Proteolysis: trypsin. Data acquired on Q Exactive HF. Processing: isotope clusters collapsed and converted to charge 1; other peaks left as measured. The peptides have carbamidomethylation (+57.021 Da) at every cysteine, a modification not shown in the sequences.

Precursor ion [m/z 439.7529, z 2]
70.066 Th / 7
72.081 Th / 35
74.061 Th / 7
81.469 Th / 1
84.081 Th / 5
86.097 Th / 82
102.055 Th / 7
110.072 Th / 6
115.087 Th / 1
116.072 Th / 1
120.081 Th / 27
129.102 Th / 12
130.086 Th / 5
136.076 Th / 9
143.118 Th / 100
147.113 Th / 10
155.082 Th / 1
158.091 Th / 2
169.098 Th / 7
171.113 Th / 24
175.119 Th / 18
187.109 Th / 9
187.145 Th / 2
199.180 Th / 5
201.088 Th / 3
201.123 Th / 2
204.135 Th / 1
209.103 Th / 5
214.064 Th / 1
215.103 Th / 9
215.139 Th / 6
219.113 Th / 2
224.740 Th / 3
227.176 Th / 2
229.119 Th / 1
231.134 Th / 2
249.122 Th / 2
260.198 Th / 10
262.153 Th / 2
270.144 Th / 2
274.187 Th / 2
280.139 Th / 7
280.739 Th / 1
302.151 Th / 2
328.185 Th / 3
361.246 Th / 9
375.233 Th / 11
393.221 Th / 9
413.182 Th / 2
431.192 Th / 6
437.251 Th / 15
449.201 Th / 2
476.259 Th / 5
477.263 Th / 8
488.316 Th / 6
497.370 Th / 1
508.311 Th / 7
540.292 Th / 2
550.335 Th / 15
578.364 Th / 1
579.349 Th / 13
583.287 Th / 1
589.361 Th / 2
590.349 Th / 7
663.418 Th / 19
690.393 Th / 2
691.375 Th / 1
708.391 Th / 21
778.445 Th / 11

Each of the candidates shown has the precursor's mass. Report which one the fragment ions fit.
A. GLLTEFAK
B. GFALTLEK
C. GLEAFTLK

The answer is C, GLEAFTLK.

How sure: very high, 99%
Ions assigned: 74.06 imm(T), 84.08 imm(K-NH3), 86.10 imm(L/I), 102.06 imm(E), 120.08 imm(F), 129.10 y1-H2O, 130.09 y1-NH3, 143.12 a2, 147.11 y1, 171.11 b2, 187.15 internal-TL-CO, 201.09 internal-EA, 215.14 internal-TL, 219.11 internal-AF, 249.12 internal-FT, 260.20 y2, 361.25 y3, 449.20 internal-EAFT, 508.31 y4, 579.35 y5, 708.39 y6